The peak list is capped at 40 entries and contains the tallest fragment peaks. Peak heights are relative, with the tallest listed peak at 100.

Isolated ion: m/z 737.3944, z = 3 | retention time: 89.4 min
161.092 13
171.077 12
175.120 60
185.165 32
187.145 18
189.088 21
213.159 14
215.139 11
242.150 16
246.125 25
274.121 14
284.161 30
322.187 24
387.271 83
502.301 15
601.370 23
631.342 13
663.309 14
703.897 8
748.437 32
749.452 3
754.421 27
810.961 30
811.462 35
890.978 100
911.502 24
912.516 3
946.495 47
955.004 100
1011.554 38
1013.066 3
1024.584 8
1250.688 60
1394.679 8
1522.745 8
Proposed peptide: STIQC(cam)LTRPELYFVDVLR
Assignment confidence: 99%
Modified residues: carbamidomethylation on C5
Chemical formula: C99H160N26O29S
Calculated monoisotopic mass: 2209.1565 Da
Precursor mass error: +2.2 ppm
Cleavages seen: 14 of 17
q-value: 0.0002
Neutral mass: 2209.161 Da
Explained peaks: {"161.092": "a2", "171.077": "b2-18", "175.120": "y1", "185.165": "internal VL-28", "187.145": "internal TI-28", "189.088": "b2", "213.159": "internal VL", "215.139": "internal TI", "242.150": "internal IQ", "274.121": "internal C(cam)L", "284.161": "b3-18", "387.271": "y3", "502.301": "y4", "601.370": "y5", "703.897": "y11^2", "748.437": "y6", "754.421": "y12^2", "810.961": "y13^2", "811.462": "y13^2 13C", "890.978": "y14^2", "911.502": "y7", "946.495": "y15-17^2", "955.004": "y15^2", "1011.554": "y16^2", "1024.584": "y8", "1250.688": "y10"}

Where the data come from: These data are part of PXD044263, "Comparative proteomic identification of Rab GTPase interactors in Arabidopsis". Sample species: Arabidopsis thaliana. Recorded for this sample: strain: Col-0; material: roots; treatment: naphthyl acetic acid; dose: 5 µM; time: 3 days after treatment (17 days growth); medium: 0.3x Murashige and Skoog, 1% sucrose, liquid; extract: anti-GFP co-immunoprecipitation of crosslinked microsomes. The proteins were cleaved with trypsin. The measurements were made on Q Exactive.